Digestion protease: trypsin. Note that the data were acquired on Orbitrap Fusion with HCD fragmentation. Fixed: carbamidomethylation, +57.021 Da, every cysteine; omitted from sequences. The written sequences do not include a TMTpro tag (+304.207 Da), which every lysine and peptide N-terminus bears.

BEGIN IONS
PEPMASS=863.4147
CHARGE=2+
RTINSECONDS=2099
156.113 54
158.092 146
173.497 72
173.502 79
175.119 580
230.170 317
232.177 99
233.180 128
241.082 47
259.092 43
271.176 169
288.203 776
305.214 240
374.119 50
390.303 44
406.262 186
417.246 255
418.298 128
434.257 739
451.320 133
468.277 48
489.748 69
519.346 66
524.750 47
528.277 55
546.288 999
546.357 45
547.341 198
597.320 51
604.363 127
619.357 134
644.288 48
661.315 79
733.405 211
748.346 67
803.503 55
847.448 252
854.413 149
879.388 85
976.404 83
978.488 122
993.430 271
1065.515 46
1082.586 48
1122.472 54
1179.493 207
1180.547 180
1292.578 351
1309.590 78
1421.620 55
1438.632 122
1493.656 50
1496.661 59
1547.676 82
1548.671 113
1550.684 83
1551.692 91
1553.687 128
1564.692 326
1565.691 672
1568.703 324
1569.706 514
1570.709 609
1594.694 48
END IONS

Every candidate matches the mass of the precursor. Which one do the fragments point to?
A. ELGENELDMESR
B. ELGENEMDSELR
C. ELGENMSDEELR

C, which is ELGENMSDEELR. Matches (b and y ions) = 12 for A, 16 for B and 21 for C.

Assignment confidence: confident
Assigned peaks: 175.12 y1 | 288.20 y2 | 417.25 y3 | 546.29 y4 | 661.32 y5 | 748.35 y6 | 879.39 y7 | 993.43 y8 | 1122.47 y9 | 1179.49 y10 | 1292.58 y11 | 434.26 b1 | 547.34 b2 | 604.36 b3 | 733.41 b4 | 847.45 b5 | 978.49 b6 | 1065.52 b7 | 1180.55 b8 | 1309.59 b9 | 1438.63 b10 | 158.09 y1-NH3 | 271.18 y2-NH3 | 528.28 y4-H2O | 644.29 y5-NH3 | 976.40 y8-NH3 | 406.26 a1 | 519.35 a2 | 854.41 prec-H2O^2+ | 241.08 internal-EE-H2O | 259.09 internal-EE | 374.12 internal-DEE | 305.21 cleaved tag